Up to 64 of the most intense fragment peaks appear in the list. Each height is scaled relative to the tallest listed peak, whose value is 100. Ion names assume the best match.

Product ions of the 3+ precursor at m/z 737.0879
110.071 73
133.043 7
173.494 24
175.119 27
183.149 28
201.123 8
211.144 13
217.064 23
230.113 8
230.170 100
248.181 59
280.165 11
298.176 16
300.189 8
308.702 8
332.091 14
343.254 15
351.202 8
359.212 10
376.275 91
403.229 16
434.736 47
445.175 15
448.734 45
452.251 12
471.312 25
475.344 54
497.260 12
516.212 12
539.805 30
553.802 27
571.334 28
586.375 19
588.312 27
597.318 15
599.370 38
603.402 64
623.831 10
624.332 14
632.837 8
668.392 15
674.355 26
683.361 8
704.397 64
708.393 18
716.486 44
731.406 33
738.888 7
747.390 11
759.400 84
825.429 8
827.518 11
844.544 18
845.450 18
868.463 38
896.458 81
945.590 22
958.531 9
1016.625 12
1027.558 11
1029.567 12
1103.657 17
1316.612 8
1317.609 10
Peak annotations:
- immonium H, 110.071
- immonium C(cam), 133.043
- internal-PL-CO, 183.149
- internal-LS, 201.123
- internal-PL, 211.144
- internal-TQ, 230.113
- cleaved tag, 230.170
- internal-PLS-H2O, 280.165
- internal-PLS, 298.176
- b(1), 343.254
- y(1), 376.275
- b(5)(2+), 448.734
- b(2), 471.312
- y(2), 475.344
- b(6)(2+), 497.260
- b(7)(2+), 553.802
- y(3)-NH3, 586.375
- b(8)-H2O(2+), 588.312
- b(8)(2+), 597.318
- b(3), 599.370
- y(3), 603.402
- b(9)-H2O(2+), 623.831
- b(9)-H2O(2+) isotope, 624.332
- b(9)(2+), 632.837
- b(10)-H2O(2+), 674.355
- b(10)(2+), 683.361
- y(4), 716.486
- prec-NH3(3+), 731.406
- b(11)(2+), 747.390
- b(4), 759.400
- y(5)-NH3, 827.518
- y(5), 844.544
- a(5), 868.463
- b(5), 896.458
- y(6), 945.590
- y(7), 1016.625
- y(8), 1103.657
Candidate: [TMT6plex]-LQQC[Carbamidomethyl]HPLSATQIQVK[TMT6plex]
Est. probability: 0.99
Could also be: none in contention
Mods: a TMT 6/10/11-plex tag on the N-terminus, carbamidomethylation on C4 and a TMT 6/10/11-plex tag on K15
Calculated monoisotopic mass: 2208.2455 Da
Error: -1.6 ppm
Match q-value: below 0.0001
From protein: Spectrin alpha chain, non-erythrocytic 1 (SPTAN1, A0A0B8RZ36)
Species: Sus scrofa
Measured neutral mass: 2208.242 Da

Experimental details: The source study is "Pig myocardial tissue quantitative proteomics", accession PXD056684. The sample is from Sus scrofa domesticus. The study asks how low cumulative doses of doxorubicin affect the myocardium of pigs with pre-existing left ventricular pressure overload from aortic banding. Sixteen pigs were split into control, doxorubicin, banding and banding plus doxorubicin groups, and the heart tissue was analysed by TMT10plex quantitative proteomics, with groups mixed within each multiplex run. Recorded for this sample: strain: Large White; material: myocardial tissue. Proteins were cut into peptides with trypsin. Instrument used: Orbitrap Fusion. Fragmentation used: HCD.